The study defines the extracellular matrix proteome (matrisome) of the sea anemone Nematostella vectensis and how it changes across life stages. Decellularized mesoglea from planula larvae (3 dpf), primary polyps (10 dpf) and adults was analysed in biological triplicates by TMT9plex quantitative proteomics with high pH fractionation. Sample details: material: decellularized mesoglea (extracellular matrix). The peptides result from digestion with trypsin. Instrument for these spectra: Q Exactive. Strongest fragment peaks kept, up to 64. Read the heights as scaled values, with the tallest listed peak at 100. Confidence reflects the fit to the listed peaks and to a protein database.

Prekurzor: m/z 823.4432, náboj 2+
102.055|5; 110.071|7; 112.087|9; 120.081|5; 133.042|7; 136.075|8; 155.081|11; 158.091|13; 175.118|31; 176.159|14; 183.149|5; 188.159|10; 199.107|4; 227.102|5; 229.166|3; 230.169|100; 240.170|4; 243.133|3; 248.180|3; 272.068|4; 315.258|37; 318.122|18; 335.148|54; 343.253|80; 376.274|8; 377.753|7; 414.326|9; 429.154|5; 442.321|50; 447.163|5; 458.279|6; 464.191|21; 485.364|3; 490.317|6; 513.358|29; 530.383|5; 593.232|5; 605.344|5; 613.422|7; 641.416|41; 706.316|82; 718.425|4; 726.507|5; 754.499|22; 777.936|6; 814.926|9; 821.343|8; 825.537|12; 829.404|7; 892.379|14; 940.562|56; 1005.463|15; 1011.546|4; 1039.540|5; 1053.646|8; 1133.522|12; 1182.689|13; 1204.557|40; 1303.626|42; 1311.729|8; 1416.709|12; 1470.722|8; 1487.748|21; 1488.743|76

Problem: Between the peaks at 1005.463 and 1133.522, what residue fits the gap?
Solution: A gap of 128.059 fits glutamine (Q), residue mass 128.059.

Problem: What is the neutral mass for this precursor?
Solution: 1644.872 Da, where the mass equals 2 times (m/z − 1.00728).

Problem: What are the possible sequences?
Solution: (+229.16)-LVAQLADLEEC(+57.02)R
Assignment confidence: 99%

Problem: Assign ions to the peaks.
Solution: y1 at 175.12, y2 at 335.15, y3 at 464.19, y4 at 593.23, y5 at 706.32, y6 at 821.34, y7 at 892.38, y8 at 1005.46, y9 at 1133.52, y10 at 1204.56, y11 at 1303.63, b1 at 343.25, b2 at 442.32, b3 at 513.36, b4 at 641.42, b5 at 754.50, b6 at 825.54, b7 at 940.56, b8 at 1053.65, b9 at 1182.69, b10 at 1311.73, y1-NH3 at 158.09, y2-NH3 at 318.12, y3-NH3 at 447.16, a1 at 315.26, a2 at 414.33, a3 at 485.36, a4 at 613.42, a5 at 726.51, parent-NH3++ at 814.93, internal LE at 243.13, E immonium at 102.06, R-NH3 immonium at 112.09, C(cam) immonium at 133.04, cleaved tag at 230.17

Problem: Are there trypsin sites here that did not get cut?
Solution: Zero missed sites.

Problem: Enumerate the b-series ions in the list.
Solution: b1, b2, b3, b4, b5, b6, b7, b8, b9 and b10.

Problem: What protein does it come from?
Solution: Beta-catenin-interacting ICAT domain-containing protein (NEMVEDRAFT_v1g175999, A7T0N0), residues 23 to 34.